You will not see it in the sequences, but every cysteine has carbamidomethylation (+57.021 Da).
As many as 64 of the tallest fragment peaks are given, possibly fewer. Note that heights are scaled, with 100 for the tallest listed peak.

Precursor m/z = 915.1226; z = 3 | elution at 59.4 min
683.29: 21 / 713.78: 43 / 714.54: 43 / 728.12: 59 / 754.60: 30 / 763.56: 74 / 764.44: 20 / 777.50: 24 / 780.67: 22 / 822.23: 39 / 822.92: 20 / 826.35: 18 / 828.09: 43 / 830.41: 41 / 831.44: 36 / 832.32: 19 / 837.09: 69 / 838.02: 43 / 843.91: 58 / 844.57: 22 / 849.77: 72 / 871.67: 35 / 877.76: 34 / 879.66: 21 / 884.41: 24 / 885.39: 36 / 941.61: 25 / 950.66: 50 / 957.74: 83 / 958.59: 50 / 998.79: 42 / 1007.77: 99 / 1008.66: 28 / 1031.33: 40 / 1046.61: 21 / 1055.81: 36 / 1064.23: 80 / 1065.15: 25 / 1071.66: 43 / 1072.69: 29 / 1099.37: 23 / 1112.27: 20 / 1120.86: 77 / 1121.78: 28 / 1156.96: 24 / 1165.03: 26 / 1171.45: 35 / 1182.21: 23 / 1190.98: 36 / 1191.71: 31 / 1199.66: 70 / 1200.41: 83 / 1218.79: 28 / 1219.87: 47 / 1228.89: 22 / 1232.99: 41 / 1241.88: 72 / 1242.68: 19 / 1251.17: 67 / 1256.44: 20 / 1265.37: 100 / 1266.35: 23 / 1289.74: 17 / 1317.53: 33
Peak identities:
mz,ion
683.29,y6
728.12,b13++
754.60,b14-H2O++
763.56,b14++
830.41,y7
837.09,b15++
844.57,b8
849.77,y14++
877.76,y23+++
941.61,y8-NH3 or y16-H2O++
950.66,y16++
957.74,b17++
1007.77,y17++
1031.33,b18++
1046.61,b10
1064.23,y18++
1071.66,y9
1072.69,y9 isotope
1120.86,y19++
1156.96,b20++
1171.45,y20++
1199.66,y21++
1200.41,b21++
1218.79,y10
1265.37,y22++
1289.74,y11
ID: LTMGTLLNSDRDHAFLQFHNSTPK
Chance of being right: 99%
Lower-ranked matches: none in contention
Elemental formula: C120H187N35O37S
Monoisotopic mass: 2742.3548 Da
Precursor mass error: -3.2 ppm
Intensity explained: 51%
From protein: Voltage-dependent calcium channel gamma-3 subunit (Cacng3, Q9JJV5)
Position in protein: 274-297
Organism: Mus musculus
Residues the ladder does not order: S9-D10, R11-H13, L16-Q17, H19-N20, T22-K24

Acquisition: Species listed for the study: Mus musculus and Rattus norvegicus. Conditions of this sample: method: Orbitrap Elite, nanoLC-MS/MS, CID top-10, positive; genotype: wild type; treatment: affinity purification with anti-GluA1-4 antibody mix. Proteins were subjected to digestion with trypsin. Peptide fragmentation: CID. Fragments were measured at unit resolution, so match them within 0.5 m/z.